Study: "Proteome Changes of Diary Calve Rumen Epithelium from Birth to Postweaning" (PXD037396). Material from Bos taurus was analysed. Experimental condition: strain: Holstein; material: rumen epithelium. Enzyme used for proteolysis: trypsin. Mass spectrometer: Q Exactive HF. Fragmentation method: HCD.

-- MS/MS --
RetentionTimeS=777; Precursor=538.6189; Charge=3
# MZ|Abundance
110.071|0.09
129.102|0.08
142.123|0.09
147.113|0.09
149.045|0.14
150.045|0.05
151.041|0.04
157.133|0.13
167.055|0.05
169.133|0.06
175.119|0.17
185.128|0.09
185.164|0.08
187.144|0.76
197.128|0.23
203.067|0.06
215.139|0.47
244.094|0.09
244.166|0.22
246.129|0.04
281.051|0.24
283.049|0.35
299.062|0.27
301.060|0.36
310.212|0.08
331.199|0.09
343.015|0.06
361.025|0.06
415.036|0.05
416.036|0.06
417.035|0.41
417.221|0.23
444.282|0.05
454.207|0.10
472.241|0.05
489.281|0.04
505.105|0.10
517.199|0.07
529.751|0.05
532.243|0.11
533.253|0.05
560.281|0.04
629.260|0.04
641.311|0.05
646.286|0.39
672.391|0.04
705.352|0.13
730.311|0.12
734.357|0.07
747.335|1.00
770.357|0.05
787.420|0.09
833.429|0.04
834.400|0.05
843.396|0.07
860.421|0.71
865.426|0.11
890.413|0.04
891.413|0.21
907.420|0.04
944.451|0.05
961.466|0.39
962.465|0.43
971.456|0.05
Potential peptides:
1) KKEEPSQDDIISPK, probability 90%
Formula: C69H116N18O26 | Matched intensity: 7% | Bonds covered: 7 of 13 | Species: Bos taurus | Observed mass: 1612.835 Da
Fragment ions:
147.113,y1+ +K
244.166,y2+ +P
331.199,y3+ +S
444.282,y4+ +I
672.391,y6+ +DI
787.420,y7+ +D
129.102,b2++ +KK
Probably mixed in: LAGESESNLR, charge 2, m/z 538.27; its peaks: y1+ 175.119, b2+ 185.128, y4+ 489.281, y6+ 705.352, y7+ 834.400, y8+ 891.413